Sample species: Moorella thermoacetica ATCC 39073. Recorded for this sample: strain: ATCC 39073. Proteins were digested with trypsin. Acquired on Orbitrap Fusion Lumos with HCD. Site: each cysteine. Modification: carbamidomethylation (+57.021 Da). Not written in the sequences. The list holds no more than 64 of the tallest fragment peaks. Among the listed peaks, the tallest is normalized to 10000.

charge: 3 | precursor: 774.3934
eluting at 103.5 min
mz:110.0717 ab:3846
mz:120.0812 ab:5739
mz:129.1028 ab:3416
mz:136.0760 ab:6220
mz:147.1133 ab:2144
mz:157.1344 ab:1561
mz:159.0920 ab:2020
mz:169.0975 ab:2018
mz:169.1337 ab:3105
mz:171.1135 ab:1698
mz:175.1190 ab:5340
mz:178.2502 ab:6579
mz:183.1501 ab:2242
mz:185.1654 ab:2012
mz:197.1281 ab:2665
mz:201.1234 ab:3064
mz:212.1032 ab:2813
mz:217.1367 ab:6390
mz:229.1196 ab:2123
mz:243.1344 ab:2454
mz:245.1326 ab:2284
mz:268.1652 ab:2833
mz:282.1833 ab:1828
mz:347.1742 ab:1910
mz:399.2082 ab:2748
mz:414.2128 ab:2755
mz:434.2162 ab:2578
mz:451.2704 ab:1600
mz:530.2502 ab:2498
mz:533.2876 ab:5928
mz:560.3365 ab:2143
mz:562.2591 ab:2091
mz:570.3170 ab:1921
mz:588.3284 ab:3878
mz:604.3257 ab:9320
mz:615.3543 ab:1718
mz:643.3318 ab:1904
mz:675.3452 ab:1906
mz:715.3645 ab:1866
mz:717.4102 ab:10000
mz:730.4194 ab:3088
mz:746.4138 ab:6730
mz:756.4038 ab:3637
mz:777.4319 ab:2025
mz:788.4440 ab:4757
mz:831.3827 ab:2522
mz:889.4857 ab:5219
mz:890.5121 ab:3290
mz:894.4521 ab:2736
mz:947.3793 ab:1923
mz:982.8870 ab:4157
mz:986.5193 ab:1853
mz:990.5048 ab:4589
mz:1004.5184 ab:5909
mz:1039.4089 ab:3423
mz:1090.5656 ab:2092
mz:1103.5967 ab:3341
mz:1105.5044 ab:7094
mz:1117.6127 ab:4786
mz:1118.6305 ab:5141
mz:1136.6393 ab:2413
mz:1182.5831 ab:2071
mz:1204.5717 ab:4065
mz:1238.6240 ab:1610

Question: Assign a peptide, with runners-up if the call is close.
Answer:
  YIHLGMTSSDVLDTALAVQMR	0.99

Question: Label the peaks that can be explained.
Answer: 175.1190 = y1, 434.2162 = y3, 533.2876 = y4, 604.3257 = y5, 717.4102 = y6, 788.4440 = y7, 889.4857 = y8, 1004.5184 = y9, 1117.6127 = y10, 414.2128 = b3, 715.3645 = b6, 1105.5044 = b10, 1204.5717 = b11, 986.5193 = y9-H2O, 110.0717 = Imm-H, 136.0760 = Imm-Y

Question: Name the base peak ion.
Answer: m/z 717.4102 is labelled y6, which refers to the last 6 residues (LAVQMR), charge 1+.

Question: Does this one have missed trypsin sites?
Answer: No missed cleavages.